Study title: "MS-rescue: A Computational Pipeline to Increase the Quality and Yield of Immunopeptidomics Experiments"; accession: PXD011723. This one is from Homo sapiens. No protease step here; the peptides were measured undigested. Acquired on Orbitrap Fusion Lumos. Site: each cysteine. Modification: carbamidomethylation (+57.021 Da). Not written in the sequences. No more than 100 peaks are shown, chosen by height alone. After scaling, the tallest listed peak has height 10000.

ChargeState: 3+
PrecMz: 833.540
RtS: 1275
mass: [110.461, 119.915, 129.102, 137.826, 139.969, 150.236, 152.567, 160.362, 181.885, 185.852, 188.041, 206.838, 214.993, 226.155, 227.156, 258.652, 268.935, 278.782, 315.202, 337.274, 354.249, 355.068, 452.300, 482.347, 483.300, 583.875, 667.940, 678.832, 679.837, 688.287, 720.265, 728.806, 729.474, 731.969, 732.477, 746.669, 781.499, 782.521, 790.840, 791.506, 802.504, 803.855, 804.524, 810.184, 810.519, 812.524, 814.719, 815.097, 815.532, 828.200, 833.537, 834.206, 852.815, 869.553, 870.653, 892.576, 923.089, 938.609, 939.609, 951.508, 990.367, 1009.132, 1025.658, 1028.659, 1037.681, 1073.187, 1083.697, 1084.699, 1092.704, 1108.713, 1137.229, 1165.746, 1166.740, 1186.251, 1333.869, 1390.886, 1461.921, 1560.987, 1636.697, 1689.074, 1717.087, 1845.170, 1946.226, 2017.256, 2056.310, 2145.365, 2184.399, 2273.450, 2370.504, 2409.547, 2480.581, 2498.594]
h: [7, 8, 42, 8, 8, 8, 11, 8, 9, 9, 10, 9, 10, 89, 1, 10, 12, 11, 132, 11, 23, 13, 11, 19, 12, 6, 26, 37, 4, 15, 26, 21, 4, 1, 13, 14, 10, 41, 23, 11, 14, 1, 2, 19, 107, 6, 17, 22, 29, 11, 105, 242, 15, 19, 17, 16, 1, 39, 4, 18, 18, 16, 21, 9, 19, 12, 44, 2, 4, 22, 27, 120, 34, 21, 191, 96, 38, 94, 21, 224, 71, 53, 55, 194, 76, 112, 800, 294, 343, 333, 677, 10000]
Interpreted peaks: 315.202 (y3 +PKA), 810.519 (y8), 938.609 (y9 +K), 1037.681 (y10 +V), 1108.713 (y11 +A), 1333.869 (y13 +PK), 815.532 (y16^2+ +PAK), 1717.087 (y17 +S), 1845.170 (y18 +K), 923.089 (y18^2+), 1946.226 (y19 +T), 2017.256 (y20 +A), 1009.132 (y20^2+), 2145.365 (y21 +K), 1073.187 (y21^2+), 2273.450 (y22 +K), 1137.229 (y22^2+), 2370.504 (y23 +P), 790.840 (y23^3+), 226.155 (b2 +KP), 354.249 (b3 +K), 482.347 (b4 +K), 782.521 (b7 +ATK), 869.553 (b8 +S), 1165.746 (b11 +PAK), 1390.886 (b13 +PK), 1461.921 (b14 +A), 1560.987 (b15 +V), 1689.074 (b16 +K), 2056.310 (b20), 1028.659 (b20^2+), 2184.399 (b21 +K), 1092.704 (b21^2+), 2409.547 (b23 +PK), 1083.697 (b21-18^2+), 833.537 (precursor^3+), 2498.594 (precursor), 227.156 (b2 iso1), 939.609 (y9 iso1), 1166.740 (b11 iso1)
Proposed peptides:
  KPKKATKSPAKPKAVKPKAAKPKA | 90%
Chemical formula: C115H208N34O27
Calculated mass: 2497.5948 Da
Matched intensity: 90%
Bond coverage: 16 of 23
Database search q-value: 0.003
Protein match: Histone H1.5 (H1-5, P16401)
Precursor neutral mass: 2497.598 Da
Order not shown by the fragments: P9-K11, P12-K13, P17-A20, P22-K23